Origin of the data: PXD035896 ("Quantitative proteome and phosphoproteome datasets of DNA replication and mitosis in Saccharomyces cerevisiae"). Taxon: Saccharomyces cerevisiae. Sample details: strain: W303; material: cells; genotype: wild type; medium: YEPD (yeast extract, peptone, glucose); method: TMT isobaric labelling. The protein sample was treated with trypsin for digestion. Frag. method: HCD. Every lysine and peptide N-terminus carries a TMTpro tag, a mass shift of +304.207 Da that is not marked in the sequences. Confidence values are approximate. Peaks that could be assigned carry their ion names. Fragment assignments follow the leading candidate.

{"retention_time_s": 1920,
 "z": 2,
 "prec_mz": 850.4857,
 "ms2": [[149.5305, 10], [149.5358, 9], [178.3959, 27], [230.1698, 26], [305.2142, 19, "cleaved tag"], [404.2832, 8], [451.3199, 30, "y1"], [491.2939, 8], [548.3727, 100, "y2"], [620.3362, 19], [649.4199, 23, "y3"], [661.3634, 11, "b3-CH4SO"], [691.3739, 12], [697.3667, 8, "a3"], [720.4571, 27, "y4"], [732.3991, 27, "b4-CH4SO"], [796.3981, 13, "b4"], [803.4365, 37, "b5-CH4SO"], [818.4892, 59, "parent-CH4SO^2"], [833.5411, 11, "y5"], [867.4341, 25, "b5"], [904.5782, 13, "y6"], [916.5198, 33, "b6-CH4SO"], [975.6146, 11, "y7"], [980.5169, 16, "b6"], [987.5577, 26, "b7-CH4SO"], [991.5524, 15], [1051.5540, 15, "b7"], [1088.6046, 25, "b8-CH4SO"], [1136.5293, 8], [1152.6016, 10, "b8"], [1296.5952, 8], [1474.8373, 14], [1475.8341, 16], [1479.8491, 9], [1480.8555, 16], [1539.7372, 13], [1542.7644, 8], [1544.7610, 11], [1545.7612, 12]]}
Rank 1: M(+15.99)SWAAIATPK [moderate, 75%]; MSW(+15.99)AAIATPK [very weak, 20%]
Positional isomers that this scan does not fully resolve.